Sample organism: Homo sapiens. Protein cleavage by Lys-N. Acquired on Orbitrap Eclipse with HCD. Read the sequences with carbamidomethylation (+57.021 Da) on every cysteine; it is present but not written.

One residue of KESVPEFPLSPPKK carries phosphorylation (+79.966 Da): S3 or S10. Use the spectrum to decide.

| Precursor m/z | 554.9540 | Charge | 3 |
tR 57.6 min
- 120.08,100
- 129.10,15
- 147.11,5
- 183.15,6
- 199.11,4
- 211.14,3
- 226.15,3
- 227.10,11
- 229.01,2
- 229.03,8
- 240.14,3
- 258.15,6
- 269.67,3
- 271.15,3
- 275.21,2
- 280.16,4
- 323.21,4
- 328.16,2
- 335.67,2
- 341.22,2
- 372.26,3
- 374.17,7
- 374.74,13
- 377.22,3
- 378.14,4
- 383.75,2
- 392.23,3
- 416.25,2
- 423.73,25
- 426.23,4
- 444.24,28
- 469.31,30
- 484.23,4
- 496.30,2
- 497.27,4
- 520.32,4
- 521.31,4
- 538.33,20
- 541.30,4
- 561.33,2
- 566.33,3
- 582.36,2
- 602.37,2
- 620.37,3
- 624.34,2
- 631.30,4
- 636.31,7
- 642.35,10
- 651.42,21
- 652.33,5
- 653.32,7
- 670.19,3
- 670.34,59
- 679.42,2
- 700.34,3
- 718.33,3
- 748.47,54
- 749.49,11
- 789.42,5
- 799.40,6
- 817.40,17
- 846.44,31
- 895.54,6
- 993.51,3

The modification resides on S10; written in full, KESVPEFPLS(ph)PPKK. Putting the modification on S10 matches b4 at 444.24, b6 at 670.34 and y7 at 846.44; putting it on S3 does not.

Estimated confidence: 0.99
Ions assigned: 120.08 (imm(F)), 129.10 (y1-H2O), 147.11 (y1), 183.15 (int PL-CO), 199.11 (int PE-CO), 211.14 (int PL), 226.15 (int PK), 227.10 (int PE), 240.14 (b2-H2O), 258.15 (b2), 269.67 (y5-H3PO4(2+)), 271.15 (b5(2+)), 275.21 (y2), 323.21 (int PPK), 335.67 (b6(2+)), 372.26 (y3), 374.17 (int PEF), 374.74 (y7-H3PO4(2+)), 378.14 (int PLS(ph)), 416.25 (a4), 423.73 (y7(2+)), 426.23 (b4-H2O), 444.24 (b4), 469.31 (y4), 497.27 (y8(2+)), 538.33 (y5-H3PO4), 541.30 (b5), 561.33 (y10-H3PO4(2+)), 636.31 (y5), 642.35 (a6), 651.42 (y6-H3PO4), 652.33 (b6-H2O), 653.32 (b6-NH3), 670.34 (b6), 700.34 (int PLS(ph)PPK), 748.47 (y7-H3PO4), 799.40 (b7-H2O), 817.40 (b7), 846.44 (y7), 895.54 (y8-H3PO4), 993.51 (y8)